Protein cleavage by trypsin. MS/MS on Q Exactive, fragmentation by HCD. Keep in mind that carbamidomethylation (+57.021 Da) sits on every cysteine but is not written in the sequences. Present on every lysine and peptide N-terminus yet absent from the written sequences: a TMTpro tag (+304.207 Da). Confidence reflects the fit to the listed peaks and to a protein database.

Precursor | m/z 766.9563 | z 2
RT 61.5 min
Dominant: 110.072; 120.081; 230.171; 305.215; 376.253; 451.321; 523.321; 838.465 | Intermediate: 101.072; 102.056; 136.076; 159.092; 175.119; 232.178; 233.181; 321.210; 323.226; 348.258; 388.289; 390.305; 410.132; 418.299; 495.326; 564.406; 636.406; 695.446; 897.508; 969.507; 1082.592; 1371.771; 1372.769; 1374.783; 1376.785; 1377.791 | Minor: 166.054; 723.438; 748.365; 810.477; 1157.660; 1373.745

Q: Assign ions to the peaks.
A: 451.321 y1 +K, 564.406 y2 +I, 695.446 y3 +M, 810.477 y4 +D, 897.508 y5 +S, 1157.660 y7 +FL, 376.253 b1 +A, 523.321 b2 +F, 636.406 b3 +L, 723.438 b4 +S, 838.465 b5 +D, 969.507 b6 +M, 1082.592 b7 +I, 348.258 a1, 495.326 a2, 120.081 F immonium, 305.215 tag ion

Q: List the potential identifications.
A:
1. AFLSDMIK | confident, 99%

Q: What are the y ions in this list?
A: y1, y2, y3, y4, y5 and y7.